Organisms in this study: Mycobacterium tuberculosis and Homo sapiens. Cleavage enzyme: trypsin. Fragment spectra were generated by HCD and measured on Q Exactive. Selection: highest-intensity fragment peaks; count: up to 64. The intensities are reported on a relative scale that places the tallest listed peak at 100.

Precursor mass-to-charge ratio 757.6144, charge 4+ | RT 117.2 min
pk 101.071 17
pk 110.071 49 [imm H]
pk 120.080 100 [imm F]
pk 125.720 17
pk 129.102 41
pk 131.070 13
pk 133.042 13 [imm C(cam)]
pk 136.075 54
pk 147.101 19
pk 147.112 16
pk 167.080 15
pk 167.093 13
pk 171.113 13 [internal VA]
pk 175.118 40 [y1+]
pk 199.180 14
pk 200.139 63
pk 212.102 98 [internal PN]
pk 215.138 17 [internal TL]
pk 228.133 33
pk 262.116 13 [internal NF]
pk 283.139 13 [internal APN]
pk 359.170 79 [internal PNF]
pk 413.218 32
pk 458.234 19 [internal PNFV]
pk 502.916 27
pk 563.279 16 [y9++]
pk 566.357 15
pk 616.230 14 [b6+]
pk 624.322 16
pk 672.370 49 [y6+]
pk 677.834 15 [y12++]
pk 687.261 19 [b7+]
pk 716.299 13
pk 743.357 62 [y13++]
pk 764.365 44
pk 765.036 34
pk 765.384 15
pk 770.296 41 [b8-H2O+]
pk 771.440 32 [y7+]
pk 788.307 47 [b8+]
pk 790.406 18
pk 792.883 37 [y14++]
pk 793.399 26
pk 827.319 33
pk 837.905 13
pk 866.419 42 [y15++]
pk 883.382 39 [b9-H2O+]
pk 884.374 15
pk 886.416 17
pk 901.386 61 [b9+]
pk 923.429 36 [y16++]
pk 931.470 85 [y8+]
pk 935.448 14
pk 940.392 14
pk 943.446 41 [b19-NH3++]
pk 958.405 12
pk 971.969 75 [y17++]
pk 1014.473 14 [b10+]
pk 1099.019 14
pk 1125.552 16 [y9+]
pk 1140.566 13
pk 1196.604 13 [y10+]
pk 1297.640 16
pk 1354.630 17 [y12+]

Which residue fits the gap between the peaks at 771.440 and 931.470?
Spacing 160.030 -> cysteine (C) with carbamidomethylation, residue mass 160.031.

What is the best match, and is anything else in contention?
GGHFC(+57.02)GATLIAPNFVMSAAH(+57.02)C(+57.02)VANVNVR 0.90

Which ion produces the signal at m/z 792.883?
m/z 792.883 = y14++; the last 14 residues (VMSAAHCVANVNVR), charge 2+.

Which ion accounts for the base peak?
It is imm F at m/z 120.080: the immonium ion of phenylalanine.

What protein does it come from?
Neutrophil elastase (ELANE, P08246, Homo sapiens), residues 51 to 78.